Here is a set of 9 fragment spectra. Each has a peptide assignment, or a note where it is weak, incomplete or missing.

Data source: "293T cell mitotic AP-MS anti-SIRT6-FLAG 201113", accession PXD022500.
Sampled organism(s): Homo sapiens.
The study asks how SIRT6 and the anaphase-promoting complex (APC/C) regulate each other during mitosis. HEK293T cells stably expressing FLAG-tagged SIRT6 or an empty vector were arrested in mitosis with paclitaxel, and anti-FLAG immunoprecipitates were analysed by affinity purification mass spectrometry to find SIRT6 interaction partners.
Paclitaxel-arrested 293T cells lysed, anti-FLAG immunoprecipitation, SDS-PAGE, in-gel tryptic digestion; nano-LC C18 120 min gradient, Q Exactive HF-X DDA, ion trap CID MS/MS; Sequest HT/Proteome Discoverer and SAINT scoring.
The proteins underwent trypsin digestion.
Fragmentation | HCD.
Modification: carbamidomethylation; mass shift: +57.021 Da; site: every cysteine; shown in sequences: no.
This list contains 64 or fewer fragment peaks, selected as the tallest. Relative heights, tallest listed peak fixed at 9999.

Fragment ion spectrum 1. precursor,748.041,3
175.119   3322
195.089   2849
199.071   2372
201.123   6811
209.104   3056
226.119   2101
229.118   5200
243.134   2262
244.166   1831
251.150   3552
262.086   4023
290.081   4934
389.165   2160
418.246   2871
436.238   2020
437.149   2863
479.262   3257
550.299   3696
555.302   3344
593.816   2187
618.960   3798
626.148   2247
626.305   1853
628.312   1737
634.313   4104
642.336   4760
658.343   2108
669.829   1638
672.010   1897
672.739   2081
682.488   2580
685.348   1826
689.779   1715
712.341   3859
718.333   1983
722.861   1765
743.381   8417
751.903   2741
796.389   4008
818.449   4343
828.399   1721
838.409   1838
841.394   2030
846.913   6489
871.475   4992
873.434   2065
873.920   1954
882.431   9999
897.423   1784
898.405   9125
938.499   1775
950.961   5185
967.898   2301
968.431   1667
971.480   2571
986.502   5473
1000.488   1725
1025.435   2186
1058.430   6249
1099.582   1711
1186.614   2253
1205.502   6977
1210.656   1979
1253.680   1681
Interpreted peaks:
mz,ion
175.119,y1 +R
418.246,y4 +SVG
555.302,y5 +H
642.336,y6 +S
743.381,y7 +T
871.475,y8 +K
436.238,y8^2
986.502,y9 +D
1099.582,y10 +L
1186.614,y11 +S
593.816,y11^2
658.343,y12^2 +E
722.861,y13^2 +E
796.389,y14^2 +F
846.913,y15^2 +T
882.431,y16^2 +A
950.961,y17^2 +H
634.313,y17^3
229.118,b2 +DI
479.262,b4 +LH
550.299,b5 +A
838.409,y15-17^2
873.434,y16-18^2
873.920,y16-17^2
201.123,a2
209.104,HA internal
251.150,LH internal
First choice: DILHATFEESLDKTSHSVGR
Confidence in the match: 0.99
Calculated mass: 2241.1026 Da; Explained intensity: 51%; Observed mass: 2241.101 Da

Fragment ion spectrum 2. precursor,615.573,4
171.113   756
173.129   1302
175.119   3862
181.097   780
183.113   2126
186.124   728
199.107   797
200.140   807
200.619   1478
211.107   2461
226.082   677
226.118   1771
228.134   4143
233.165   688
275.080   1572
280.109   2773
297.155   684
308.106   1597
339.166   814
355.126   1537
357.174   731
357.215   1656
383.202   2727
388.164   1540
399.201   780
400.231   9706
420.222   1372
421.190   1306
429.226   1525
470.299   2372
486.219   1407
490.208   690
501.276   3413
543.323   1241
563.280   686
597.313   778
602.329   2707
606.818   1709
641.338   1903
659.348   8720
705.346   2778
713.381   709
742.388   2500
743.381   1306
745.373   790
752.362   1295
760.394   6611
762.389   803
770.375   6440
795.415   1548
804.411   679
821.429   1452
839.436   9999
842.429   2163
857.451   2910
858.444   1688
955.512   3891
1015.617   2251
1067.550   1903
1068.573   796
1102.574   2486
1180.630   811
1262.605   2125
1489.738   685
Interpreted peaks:
mz,ion
175.119,y1 +R
400.231,y3 +PQ
200.619,y3^2
501.276,y4 +T
602.329,y5 +T
659.348,y6 +G
760.394,y7 +T
857.451,y8 +P
429.226,y8^2
228.134,b2 +LN
388.164,b3 +C
1489.738,b12
745.373,b12^2
383.202,y3-17
641.338,y6-18
742.388,y7-18
839.436,y8-18
420.222,y8-18^2
1067.550,y10-18
1180.630,y11-18
211.107,b2-17
200.140,a2
171.113,PT-28 internal
181.097,PT-18 internal
199.107,PT internal
226.118,PQ internal
275.080,NC internal
308.106,CF internal
357.174,QDL internal
357.215,DLK internal
421.190,CFL internal
470.299,DLKL internal
486.219,LEQD internal
First choice: LNCFLEQDLKLDIPTGTTPQR
Confidence in the match: 0.99
Calculated mass: 2458.2526 Da; Explained intensity: 64%; Observed mass: 2458.263 Da

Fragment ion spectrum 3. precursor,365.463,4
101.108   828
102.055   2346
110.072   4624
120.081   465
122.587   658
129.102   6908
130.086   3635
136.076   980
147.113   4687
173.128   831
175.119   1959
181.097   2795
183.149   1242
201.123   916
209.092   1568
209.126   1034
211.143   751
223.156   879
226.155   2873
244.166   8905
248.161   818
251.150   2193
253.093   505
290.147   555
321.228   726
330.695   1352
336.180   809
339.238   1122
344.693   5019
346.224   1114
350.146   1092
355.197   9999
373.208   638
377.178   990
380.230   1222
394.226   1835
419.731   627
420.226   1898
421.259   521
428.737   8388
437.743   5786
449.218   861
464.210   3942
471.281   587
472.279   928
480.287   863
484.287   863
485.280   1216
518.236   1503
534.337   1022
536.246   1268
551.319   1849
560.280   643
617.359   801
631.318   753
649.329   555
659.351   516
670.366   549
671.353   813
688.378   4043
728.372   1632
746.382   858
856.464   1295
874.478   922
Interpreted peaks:
mz,ion
147.113,y1 +K
244.166,y2 +P
122.587,y2^2
373.208,y3 +E
472.279,y4 +V
226.155,b2 +KP
339.238,b3 +L
551.319,b5 +PD
688.378,b6 +H
344.693,b6^2
394.226,b7^2 +V
874.478,b8 +S
437.743,b8^2
129.102,y1-18
130.086,y1-17
355.197,y3-18
209.126,b2-17
321.228,b3-18
670.366,b6-18
671.353,b6-17
336.180,b6-17^2
856.464,b8-18
428.737,b8-18^2
485.280,b9-18^2
101.108,a1
173.128,SI-28 internal
183.149,PL-28 internal
201.123,SI internal
211.143,PL internal
253.093,DH internal
350.146,PDH internal
449.218,PDHV internal
536.246,PDHVS internal
560.280,PLPDH internal
649.329,PDHVSI internal
659.351,PLPDHV internal
102.055,imm. E
110.072,imm. H
First choice: KPLPDHVSIVEPK
Confidence in the match: 0.99
Calculated mass: 1457.8242 Da; Explained intensity: 74%; Observed mass: 1457.823 Da

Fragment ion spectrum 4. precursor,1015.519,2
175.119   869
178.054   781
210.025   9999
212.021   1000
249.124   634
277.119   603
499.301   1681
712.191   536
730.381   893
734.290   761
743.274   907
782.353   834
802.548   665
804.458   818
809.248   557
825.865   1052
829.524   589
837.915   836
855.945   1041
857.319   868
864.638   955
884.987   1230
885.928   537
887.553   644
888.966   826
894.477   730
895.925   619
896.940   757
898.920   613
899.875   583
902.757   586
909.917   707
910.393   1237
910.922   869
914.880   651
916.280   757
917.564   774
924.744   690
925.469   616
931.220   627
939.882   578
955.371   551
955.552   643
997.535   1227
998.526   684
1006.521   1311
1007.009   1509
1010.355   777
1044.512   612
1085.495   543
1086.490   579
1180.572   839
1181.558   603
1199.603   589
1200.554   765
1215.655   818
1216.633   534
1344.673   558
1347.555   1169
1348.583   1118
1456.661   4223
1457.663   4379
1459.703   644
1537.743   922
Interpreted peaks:
mz,ion
175.119,y1 +R
499.301,y5
1537.743,y14
837.915,y15^2 +H
885.928,y16-17^2
1006.521,precursor-18^2
1007.009,precursor-17^2
First choice: ELLHGHQSCLQVEPGLGR
Confidence in the match: 0.60
Observed mass: 2029.023 Da

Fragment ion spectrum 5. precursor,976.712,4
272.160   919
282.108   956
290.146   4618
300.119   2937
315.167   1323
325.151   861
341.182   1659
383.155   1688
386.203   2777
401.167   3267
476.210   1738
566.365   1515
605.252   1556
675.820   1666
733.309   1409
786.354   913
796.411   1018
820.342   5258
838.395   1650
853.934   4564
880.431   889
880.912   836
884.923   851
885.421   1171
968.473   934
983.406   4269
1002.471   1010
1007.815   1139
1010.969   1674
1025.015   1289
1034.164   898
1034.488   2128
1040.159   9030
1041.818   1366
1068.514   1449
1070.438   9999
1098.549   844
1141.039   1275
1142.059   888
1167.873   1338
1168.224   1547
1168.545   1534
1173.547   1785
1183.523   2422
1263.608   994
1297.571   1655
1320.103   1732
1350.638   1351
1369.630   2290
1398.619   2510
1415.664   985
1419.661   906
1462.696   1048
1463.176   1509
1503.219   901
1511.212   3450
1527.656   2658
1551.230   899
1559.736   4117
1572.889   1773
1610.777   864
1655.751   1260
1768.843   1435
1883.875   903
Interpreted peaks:
mz,ion
290.146,y2 +DR
476.210,y4 +AD
605.252,y5 +E
733.309,y6 +Q
820.342,y7 +S
983.406,y8 +Y
1070.438,y9 +S
1183.523,y10 +I
1297.571,y11 +N
1398.619,y12 +T
1527.656,y13 +E
1655.751,y14 +K
1768.843,y15 +L
884.923,y15^2
1141.039,y19^2
1320.103,y22^2 +NED
1369.630,y23^2 +V
1462.696,y25^2 +SV
1511.212,y26^2 +P
1007.815,y26^3
1559.736,y27^2 +P
1040.159,y27^3
1173.547,y31^3
272.160,b3 +ASL
386.203,b4 +N
786.354,b8
1551.230,y27-17^2
1002.471,b19-17^2
282.108,PSD-18 internal
300.119,PSD internal
315.167,SLN internal
401.167,PSDT internal
885.421,y15^2 13C
First choice: ASLNPSDTPPSVVNEDFLHDLKETNISYSQEADDR
Confidence in the match: 0.99
Calculated mass: 3902.8082 Da; Explained intensity: 66%; Observed mass: 3902.819 Da

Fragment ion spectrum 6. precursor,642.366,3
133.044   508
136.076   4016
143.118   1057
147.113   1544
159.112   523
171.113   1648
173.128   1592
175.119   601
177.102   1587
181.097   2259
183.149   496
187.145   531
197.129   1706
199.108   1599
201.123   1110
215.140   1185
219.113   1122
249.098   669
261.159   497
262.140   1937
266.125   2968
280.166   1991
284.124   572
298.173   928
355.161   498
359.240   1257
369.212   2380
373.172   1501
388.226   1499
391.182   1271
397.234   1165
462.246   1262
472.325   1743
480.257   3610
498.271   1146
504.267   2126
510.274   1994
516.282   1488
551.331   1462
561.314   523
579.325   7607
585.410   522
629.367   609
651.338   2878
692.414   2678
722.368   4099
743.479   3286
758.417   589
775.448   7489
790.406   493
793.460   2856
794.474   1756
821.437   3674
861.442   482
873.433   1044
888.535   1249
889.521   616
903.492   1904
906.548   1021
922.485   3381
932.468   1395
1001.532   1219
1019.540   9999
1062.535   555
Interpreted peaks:
mz,ion
147.113,y1 +K
262.140,y2 +D
391.182,y3 +E
504.267,y4 +L
651.338,y5 +F
722.368,y6 +A
821.437,y7 +V
922.485,y8 +T
1019.540,y9 +P
510.274,y9^2
266.125,b2 +HQ
480.257,b4 +TL
579.325,b5 +V
692.414,b6 +L
793.460,b7 +T
397.234,b7^2
906.548,b8 +L
373.172,y3-18
1001.532,y9-18
249.098,b2-17
462.246,b4-18
561.314,b5-18
775.448,b7-18
388.226,b7-18^2
888.535,b8-18
889.521,b8-17
629.367,b12-17^2
551.331,a5
143.118,VA-28 internal
171.113,VA internal
173.128,TV-28 internal
181.097,PT-18 internal
187.145,TL-28 internal
197.129,TL-18 internal
199.108,PT internal
201.123,TV internal
215.140,TL internal
219.113,AF internal
261.159,FL internal
369.212,PTVA internal
516.282,PTVAF internal
First choice: HQTLVLTLPTVAFLEDK
Confidence in the match: 0.99
Calculated mass: 1924.0670 Da; Explained intensity: 77%; Observed mass: 1924.076 Da

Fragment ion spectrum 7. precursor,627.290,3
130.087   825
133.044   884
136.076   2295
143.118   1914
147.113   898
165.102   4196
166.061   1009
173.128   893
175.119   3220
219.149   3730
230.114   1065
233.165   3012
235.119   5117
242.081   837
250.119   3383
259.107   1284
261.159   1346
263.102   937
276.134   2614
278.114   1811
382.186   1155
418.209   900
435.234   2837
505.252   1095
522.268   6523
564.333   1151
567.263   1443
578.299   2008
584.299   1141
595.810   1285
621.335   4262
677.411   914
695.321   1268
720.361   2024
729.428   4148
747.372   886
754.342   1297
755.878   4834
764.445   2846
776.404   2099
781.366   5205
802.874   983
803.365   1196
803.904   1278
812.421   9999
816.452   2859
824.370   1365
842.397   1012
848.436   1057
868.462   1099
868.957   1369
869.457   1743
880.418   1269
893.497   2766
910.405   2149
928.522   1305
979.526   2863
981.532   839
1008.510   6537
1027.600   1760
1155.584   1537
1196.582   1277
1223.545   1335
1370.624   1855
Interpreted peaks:
mz,ion
175.119,y1 +R
435.234,y3 +PY
522.268,y4 +S
621.335,y5 +V
781.366,y6 +C
910.405,y7 +E
1223.545,y10 +GQQ
1370.624,y11 +F
754.342,y12^2 +H
802.874,y13^2 +P
276.134,b2 +FQ
842.397,b7
418.209,y3-17
382.186,y6-18^2
259.107,b2-17
567.263,PHFGQ internal
133.044,imm. C(cam)
136.076,imm. Y
First choice: FQPHFGQQECVSPYR
Confidence in the match: 0.99
Calculated mass: 1878.8472 Da; Explained intensity: 29%; Observed mass: 1878.848 Da

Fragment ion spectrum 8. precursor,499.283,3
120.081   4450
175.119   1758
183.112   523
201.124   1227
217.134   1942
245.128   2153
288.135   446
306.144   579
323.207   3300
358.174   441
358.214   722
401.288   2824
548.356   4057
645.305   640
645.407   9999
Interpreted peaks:
mz,ion
175.119,y1 +R
401.288,y3 +LL
548.356,y4 +F
645.407,y5 +P
323.207,y5^2
358.174,b3-18
201.124,a2
217.134,PF-28 internal
245.128,PF internal
288.135,FGT-18 internal
306.144,FGT internal
358.214,IPF internal
120.081,imm. F
First choice: EVFGTFGIPFLLR
Confidence in the match: 0.90
Calculated mass: 1494.8235 Da; Explained intensity: 97%; Observed mass: 1494.827 Da

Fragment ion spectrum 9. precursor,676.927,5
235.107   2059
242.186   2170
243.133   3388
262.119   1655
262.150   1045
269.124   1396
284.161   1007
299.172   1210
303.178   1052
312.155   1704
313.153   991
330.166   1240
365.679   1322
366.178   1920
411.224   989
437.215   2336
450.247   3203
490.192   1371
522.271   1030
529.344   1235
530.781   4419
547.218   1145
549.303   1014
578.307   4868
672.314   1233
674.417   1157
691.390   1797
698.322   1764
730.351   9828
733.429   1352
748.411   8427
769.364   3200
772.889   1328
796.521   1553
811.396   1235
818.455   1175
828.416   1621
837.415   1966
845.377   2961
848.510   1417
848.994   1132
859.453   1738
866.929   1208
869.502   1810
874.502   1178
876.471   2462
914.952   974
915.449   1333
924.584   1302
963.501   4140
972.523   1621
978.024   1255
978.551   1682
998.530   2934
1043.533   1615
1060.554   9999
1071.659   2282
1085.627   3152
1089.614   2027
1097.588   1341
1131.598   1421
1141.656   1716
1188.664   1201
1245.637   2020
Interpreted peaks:
mz,ion
303.178,y2 +QR
450.247,y3 +F
578.307,y4 +Q
691.390,y5 +L
748.411,y6 +G
876.471,y7 +Q
963.501,y8 +S
1060.554,y9 +P
530.781,y9^2
1131.598,y10 +A
1245.637,y11 +N
914.952,y17^2
243.133,b2 +LE
330.166,b3 +S
1043.533,y9-17
522.271,y9-17^2
312.155,b3-18
411.224,b4-18
235.107,SF internal
262.119,FN internal
269.124,PGN internal
299.172,QGL internal
313.153,PSQ internal
366.178,PPGN internal
437.215,PPGNA internal
490.192,PYND internal
915.449,y17^2 13C
First choice: LESVSFNQTGPYNDPPGNAFNAPSQGLQFQR
Confidence in the match: 0.90
Calculated mass: 3379.5858 Da; Explained intensity: 50%; Observed mass: 3379.599 Da